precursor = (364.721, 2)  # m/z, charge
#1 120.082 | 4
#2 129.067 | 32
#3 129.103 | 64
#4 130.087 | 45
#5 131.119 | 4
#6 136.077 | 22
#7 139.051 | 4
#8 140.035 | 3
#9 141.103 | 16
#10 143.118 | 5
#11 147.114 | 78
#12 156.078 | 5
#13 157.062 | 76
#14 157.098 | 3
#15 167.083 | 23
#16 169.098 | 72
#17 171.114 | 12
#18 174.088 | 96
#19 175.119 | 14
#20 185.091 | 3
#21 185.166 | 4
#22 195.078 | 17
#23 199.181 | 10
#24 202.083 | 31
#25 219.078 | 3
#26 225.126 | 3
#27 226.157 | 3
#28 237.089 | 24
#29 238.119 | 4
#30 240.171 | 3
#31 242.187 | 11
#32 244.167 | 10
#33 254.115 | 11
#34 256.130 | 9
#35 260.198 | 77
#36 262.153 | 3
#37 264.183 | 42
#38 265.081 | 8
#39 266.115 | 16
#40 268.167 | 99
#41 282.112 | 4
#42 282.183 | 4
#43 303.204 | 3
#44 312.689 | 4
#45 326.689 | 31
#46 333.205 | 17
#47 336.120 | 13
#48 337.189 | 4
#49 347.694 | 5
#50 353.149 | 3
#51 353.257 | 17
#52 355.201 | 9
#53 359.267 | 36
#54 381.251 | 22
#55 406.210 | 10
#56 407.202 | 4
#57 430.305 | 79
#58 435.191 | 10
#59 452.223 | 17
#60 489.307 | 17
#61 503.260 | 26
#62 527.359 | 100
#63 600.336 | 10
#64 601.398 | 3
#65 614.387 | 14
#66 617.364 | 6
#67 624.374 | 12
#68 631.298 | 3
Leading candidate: NSPAVLK
Assignment confidence: high
PTMs: none | Share of listed intensity explained: 66% | Cleavages seen: 6 of 6 | Observed mass: 727.427 Da | Residues whose order the peaks leave open: none
Assigned peaks: 147.114 [y(1)+], 260.198 [y(2)+], 359.267 [y(3)+], 430.305 [y(4)+], 527.359 [y(5)+], 264.183 [y(5)++], 614.387 [y(6)+], 202.083 [b(2)+], 129.103 [y(1)-H2O+], 130.087 [y(1)-NH3+], 242.187 [y(2)-H2O+], 282.112 [b(3)-NH3+], 353.149 [b(4)-NH3+], 174.088 [a(2)+], 141.103 [internal PA-CO], 143.118 [internal AV-CO], 157.098 [internal SP-CO], 167.083 [internal SP-H2O], 169.098 [internal PA], 171.114 [internal AV], 185.091 [internal SP], 238.119 [internal SPA-H2O], 256.130 [internal SPA], 268.167 [internal PAV], 355.201 [internal SPAV], 381.251 [internal PAVL]

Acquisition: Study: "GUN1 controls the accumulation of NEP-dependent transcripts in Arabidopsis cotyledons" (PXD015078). Species sampled: Arabidopsis thaliana. Conditions of this sample: strain: Col-0; genotype: wild type; material: seedlings (cotyledons); treatment: lincomycin; time: 6 days after sowing; extract: soluble protein fraction. For digestion, trypsin was used. Data were collected on Q Exactive.